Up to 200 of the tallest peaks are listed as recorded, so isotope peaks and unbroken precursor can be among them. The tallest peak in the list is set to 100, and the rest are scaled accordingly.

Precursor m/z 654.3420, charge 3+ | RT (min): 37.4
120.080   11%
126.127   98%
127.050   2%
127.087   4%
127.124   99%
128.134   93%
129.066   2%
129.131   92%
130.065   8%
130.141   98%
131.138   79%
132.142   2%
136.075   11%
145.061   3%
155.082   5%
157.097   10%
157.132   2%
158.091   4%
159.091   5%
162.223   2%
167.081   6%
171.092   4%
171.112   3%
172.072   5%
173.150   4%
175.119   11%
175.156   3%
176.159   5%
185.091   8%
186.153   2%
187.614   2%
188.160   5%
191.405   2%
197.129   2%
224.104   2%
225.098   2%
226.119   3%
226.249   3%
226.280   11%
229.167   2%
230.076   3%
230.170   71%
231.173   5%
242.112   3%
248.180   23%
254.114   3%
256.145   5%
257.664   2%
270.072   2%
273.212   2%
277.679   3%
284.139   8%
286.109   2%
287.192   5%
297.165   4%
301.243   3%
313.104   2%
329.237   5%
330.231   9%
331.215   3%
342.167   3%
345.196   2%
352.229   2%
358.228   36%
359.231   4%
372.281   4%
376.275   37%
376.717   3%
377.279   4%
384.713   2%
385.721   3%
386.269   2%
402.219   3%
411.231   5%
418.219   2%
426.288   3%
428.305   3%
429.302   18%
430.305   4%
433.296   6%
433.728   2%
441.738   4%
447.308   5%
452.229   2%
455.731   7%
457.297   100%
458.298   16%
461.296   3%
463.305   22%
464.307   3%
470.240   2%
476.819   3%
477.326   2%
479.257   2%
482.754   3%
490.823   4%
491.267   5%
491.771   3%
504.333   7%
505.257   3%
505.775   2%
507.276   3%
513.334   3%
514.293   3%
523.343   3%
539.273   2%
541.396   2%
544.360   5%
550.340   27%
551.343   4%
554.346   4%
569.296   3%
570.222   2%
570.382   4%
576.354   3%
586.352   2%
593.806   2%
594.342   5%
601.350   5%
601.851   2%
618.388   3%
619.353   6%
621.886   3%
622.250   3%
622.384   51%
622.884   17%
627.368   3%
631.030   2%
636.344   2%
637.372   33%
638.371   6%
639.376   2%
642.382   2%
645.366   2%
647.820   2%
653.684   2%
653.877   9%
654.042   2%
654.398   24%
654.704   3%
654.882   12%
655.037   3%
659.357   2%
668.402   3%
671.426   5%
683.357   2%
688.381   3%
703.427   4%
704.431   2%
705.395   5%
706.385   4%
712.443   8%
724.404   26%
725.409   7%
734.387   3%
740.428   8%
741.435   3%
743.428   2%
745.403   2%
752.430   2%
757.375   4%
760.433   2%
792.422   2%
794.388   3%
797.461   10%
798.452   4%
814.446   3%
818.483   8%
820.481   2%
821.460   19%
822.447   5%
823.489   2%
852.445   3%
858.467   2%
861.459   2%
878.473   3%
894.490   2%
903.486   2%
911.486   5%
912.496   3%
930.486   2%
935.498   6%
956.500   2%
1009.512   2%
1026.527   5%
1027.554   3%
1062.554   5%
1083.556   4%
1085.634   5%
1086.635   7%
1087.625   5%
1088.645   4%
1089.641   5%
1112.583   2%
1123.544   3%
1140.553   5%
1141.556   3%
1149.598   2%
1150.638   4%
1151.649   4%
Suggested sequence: [TMT6plex]-GAVPWGNDGGPSSSSK[TMT6plex]
Posterior probability: 0.99
Modifications: a TMT 6/10/11-plex tag on the N-terminus and a TMT 6/10/11-plex tag on K16 | Formula: C79[13C]8H135N21[15N]2O28 | Calculated monoisotopic mass: 1960.0056 Da | Mass error: -0.7 ppm | Explained intensity: 67% | Bond coverage: 15 of 15 | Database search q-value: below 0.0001 | Protein: Arf-GAP with SH3 domain, ANK repeat and PH domain-containing protein 1 (ASAP1, Q9ULH1) | Protein positions: 853-868 | Organism: Homo sapiens
Peak labels:
* 126.13 = reporter ion
* 127.09 = int(GP-CO)
* 127.12 = reporter ion
* 128.13 = reporter ion
* 129.13 = reporter ion
* 130.14 = reporter ion
* 131.14 = reporter ion
* 132.14 = reporter ion 13C
* 155.08 = int(GP)
* 157.10 = int(PS-CO)
* 159.09 = immonium W
* 167.08 = int(PS-H2O)
* 171.11 = int(AV)
* 172.07 = int(GN)
* 185.09 = int(PS)
* 197.13 = int(VP)
* 224.10 = int(GPS-H2O)
* 230.08 = int(ND)
* 230.17 = whole tag
* 231.17 = whole tag 13C
* 242.11 = int(GPS)
* 256.15 = int(PW-CO)
* 284.14 = int(PW)
* 287.19 = b1
* 330.23 = a2
* 358.23 = b2
* 359.23 = b2 13C
* 376.28 = y1
* 377.28 = y1 13C
* 402.22 = y6-H2O^2+
* 411.23 = y6^2+
* 429.30 = a3
* 430.31 = a3 13C
* 457.30 = b3
* 458.30 = b3 13C
* 463.31 = y2
* 464.31 = y2 13C
* 550.34 = y3
* 551.34 = y3 13C
* 554.35 = b4
* 619.35 = y4-H2O
* 637.37 = y4
* 638.37 = y4 13C
* 639.38 = y4 13C2
* 706.39 = y5-H2O
* 724.40 = y5
* 725.41 = y5 13C
* 740.43 = b5
* 741.44 = b5 13C
* 797.46 = b6
* 821.46 = y6
* 861.46 = y7-NH3
* 878.47 = y7
* 911.49 = b7
* 912.50 = b7 13C
* 935.50 = y8
* 1026.53 = b8
* 1083.56 = b9
* 1123.54 = b10-NH3
* 1140.55 = b10
* 1141.56 = b10 13C

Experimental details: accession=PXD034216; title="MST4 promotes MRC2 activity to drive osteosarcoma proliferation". Organism(s): Homo sapiens. Sample details: strain: SaOS-2; material: osteosarcoma cells; tmt mix: MST4 overexpression and empty vector control, three replicates each. The digestion used trypsin. The mass spectrometer used was Orbitrap Fusion, with HCD as the fragmentation method.